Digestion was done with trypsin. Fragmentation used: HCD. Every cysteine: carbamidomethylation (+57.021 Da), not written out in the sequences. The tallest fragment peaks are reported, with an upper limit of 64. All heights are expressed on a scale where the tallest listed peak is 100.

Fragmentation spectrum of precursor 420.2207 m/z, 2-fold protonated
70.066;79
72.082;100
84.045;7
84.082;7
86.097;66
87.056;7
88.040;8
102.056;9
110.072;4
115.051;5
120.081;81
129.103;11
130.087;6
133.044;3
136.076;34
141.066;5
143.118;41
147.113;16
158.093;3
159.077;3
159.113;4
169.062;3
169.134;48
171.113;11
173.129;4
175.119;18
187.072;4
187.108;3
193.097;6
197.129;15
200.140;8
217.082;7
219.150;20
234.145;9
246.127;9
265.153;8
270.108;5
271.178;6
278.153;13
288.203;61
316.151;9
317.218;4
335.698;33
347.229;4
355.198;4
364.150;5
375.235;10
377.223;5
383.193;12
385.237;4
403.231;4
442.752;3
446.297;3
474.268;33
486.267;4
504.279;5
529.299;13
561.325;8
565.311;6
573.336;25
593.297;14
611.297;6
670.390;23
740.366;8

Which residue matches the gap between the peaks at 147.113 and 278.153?
Gap: 131.040 | Match: methionine (M) | Residue mass: 131.040

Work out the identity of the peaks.
- 147.113: y1 +K
- 278.153: y2 +M
- 377.223: y3 +V
- 593.297: y5 +SE
- 740.366: y6 +F
- 129.103: y1-H2O
- 130.087: y1-NH3
- 219.150: a2
- 316.151: int. SEV
- 364.150: int. FSE
- 72.082: V immonium
- 84.045: E-H2O immonium
- 84.082: K-NH3 immonium
- 102.056: E immonium
- 120.081: F immonium

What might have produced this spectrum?
- VFSEVMK - almost certain

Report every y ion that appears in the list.
y1, y2, y3, y5 and y6.

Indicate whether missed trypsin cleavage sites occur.
None.

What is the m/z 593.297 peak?
The ion at m/z 593.297 is y5, corresponding to the last 5 residues (SEVMK), charge 1+.